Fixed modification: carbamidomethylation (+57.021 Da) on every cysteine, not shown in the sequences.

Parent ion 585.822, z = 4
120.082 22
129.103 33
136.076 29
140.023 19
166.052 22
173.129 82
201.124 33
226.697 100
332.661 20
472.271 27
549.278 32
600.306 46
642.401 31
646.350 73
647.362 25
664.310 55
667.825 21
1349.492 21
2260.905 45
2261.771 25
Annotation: y5+ = 549.278; y6+ = 664.310; y6++ = 332.661; b2+ = 201.124; b6+ = 642.401; a2+ = 173.129
Interpretation: SLTLARPLKEPSGVAGVDGM(+15.99)LGR
Estimated confidence: tentative, 60%
Other candidates: another sequence or form [tentative, 40%]
Measured neutral mass: 2339.259 Da

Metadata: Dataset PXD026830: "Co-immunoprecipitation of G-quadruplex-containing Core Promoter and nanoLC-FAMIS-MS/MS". Sample from Homo sapiens. The sample: strain: HEK293T; material: nuclear extract; extract: pull-down with biotinylated G4-containing core promoter DNA; treatment: TMPyP4; dose: 20 µM. Enzymatic digestion was performed using trypsin. MS2 spectra: HCD, acquired on Orbitrap Exploris 480.